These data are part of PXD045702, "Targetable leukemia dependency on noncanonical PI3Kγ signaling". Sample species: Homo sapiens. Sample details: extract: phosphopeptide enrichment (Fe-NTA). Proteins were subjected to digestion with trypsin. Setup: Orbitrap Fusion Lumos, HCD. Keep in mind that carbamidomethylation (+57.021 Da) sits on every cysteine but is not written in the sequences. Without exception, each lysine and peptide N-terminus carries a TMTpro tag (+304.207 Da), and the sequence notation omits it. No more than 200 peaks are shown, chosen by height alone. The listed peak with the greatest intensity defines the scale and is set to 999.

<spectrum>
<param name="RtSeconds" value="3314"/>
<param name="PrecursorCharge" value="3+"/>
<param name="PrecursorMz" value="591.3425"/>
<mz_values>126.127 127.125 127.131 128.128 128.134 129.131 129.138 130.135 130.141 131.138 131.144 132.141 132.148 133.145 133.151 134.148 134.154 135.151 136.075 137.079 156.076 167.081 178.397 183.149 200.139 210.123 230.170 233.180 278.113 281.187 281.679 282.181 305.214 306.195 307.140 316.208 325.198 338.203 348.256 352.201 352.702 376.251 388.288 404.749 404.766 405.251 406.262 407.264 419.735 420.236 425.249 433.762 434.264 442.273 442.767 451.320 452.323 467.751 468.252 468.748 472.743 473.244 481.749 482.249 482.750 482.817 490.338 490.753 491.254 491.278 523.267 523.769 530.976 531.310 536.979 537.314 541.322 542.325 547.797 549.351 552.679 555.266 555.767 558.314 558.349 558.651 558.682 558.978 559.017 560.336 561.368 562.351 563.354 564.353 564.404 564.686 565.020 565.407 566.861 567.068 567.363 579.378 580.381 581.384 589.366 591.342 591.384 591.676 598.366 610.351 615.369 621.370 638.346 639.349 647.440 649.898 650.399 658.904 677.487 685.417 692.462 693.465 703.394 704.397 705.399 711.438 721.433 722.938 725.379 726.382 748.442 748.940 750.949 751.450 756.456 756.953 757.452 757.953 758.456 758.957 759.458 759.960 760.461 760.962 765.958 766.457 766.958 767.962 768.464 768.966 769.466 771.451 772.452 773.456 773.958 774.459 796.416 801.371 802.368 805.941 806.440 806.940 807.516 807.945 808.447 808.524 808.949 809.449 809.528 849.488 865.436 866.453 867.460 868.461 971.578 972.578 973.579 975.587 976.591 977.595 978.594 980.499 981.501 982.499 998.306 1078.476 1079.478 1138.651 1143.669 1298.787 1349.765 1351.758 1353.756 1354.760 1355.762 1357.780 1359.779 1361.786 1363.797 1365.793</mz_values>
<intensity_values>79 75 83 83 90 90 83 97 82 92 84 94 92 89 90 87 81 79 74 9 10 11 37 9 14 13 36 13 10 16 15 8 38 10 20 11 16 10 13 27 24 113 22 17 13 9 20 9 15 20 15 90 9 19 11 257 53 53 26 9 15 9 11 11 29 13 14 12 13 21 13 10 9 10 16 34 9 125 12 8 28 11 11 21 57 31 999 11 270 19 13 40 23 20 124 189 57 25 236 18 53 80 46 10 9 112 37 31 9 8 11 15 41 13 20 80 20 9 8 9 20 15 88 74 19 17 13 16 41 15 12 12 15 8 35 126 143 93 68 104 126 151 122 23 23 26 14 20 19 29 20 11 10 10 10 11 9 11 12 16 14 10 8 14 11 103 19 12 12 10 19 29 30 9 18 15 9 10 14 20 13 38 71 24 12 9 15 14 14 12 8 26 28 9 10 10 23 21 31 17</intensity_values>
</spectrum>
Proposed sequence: APS[Phospho]PARPFLK
Reliability: 0.98
Chemical formula: C67[13C]14H133N16[15N]4O21P
Monoisotopic mass: 1771.0043 Da
Intensity explained: 53%
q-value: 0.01
Species: Homo sapiens
Order not shown by the fragments: P2-S3, P4-A5, P7-F8
Fragment annotation: y1 451.32, y2 564.40, y4 808.52, y4 2+ 404.77, y5 2+ 482.82, y7 2+ 566.86, b1 376.25, b6 2+ 482.75, y3-H2O 693.47, y7-NH3 2+ 558.35, y9-H3PO4 1298.79, y9-H3PO4 2+ 649.90, b3-H3PO4 542.33, b6-H3PO4 2+ 433.76, a1 348.26, prec-H3PO4 3+ 558.68, prec 3+ 591.34, internal PAR 325.20, tag ion 305.21, reporter ion 126.13, reporter ion 127.13, reporter ion 127.13, reporter ion 128.13, reporter ion 128.13, reporter ion 129.13, reporter ion 129.14, reporter ion 130.14, reporter ion 130.14, reporter ion 131.14, reporter ion 131.14, reporter ion 132.14, reporter ion 132.15, reporter ion 133.15, reporter ion 133.15, reporter ion 134.15, reporter ion 134.15, reporter ion 135.15, b6-H3PO4 2+ isotope 434.26, y1 isotope 452.32, prec-H3PO4 3+ isotope 559.02, y2 isotope 565.41, y7 2+ isotope 567.36, prec 3+ isotope 591.68, y9-H3PO4 2+ isotope 650.40, y4 isotope 809.53